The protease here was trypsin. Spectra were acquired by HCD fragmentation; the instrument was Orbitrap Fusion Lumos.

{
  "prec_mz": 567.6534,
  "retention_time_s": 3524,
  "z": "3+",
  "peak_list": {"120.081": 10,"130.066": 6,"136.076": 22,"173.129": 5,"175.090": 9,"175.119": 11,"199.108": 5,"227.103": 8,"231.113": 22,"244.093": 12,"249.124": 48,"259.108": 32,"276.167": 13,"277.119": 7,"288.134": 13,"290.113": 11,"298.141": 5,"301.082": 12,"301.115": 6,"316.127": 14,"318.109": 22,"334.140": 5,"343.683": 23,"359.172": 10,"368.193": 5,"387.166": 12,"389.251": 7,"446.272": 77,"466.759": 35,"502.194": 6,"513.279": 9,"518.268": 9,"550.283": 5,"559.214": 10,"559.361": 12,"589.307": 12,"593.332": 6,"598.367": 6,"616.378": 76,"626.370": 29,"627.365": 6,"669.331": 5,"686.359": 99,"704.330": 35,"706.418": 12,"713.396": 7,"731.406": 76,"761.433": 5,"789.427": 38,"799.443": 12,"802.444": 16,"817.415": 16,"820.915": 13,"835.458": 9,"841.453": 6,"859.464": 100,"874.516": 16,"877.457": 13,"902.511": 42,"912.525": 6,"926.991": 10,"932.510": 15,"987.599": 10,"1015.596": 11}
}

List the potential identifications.
RLENLYLLPANQTR 99%

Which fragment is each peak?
{"y1": 175.119, "y2": 276.167, "y4": 518.268, "y5": 589.307, "y6": 686.359, "y6^2+": 343.683, "y7": 799.443, "y8": 912.525, "b4": 513.279, "b6": 789.427, "b7": 902.511, "b8": 1015.596, "b12^2+": 713.396, "y6-NH3": 669.331, "a6": 761.433, "a7": 874.516, "a8": 987.599, "Imm-Y": 136.076}
Likely co-fragmented peptide: EFGADGIGLTR, 2+, precursor 568.29. Ions: b2 277.119, b3 334.140, y3 389.251, y4 446.272, y5 559.361, y6 616.378, y7 731.406, y8 802.444, y9 859.464